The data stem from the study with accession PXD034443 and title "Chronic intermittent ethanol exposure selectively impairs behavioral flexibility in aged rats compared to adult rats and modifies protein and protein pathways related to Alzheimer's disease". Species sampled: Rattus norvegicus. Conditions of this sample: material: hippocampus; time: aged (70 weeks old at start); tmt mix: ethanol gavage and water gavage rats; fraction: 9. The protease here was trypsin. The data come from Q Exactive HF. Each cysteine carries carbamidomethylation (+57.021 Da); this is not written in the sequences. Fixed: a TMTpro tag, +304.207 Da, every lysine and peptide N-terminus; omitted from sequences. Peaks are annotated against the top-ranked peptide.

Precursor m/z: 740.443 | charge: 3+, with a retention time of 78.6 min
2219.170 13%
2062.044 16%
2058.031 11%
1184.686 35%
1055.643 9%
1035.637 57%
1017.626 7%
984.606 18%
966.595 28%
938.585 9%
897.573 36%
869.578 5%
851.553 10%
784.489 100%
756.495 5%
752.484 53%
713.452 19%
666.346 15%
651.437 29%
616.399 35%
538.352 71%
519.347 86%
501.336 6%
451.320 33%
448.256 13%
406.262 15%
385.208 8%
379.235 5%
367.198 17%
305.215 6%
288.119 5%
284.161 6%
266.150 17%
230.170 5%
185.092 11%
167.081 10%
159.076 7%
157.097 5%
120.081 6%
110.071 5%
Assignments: 451.320 y1 +K, 538.352 y2 +S, 651.437 y3 +L, 752.484 y4 +T, 851.553 y5 +V, 938.585 y6 +S, 1035.637 y7 +P, 406.262 b1 +T, 519.347 b2 +L, 616.399 b3 +P, 713.452 b4 +P, 784.489 b5 +A, 897.573 b6 +I, 984.606 b7 +S, 1055.643 b8 +A, 1184.686 b9 +E, 1017.626 y7-18, 501.336 b2-18, 966.595 b7-18, 756.495 a5, 869.578 a6, 157.097 PS-28 internal, 159.076 SA internal, 167.081 PS-18 internal, 185.092 PS internal, 266.150 PPA internal, 284.161 PSV internal, 288.119 SAE internal, 379.235 LPPA internal, 385.208 PSVT internal, 305.215 whole tag
Possible sequences: {"TLPPAISAEPSVTLSK": 0.99}
Modified residues: only the fixed ones
Intensity explained: 88%
Backbone bonds with an ion: 15 of 15
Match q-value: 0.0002
Source protein: Protein LYRIC (Mtdh, Q9Z1W6)
Location: 510-525
Taxon: Rattus norvegicus
Residues the ladder does not order: none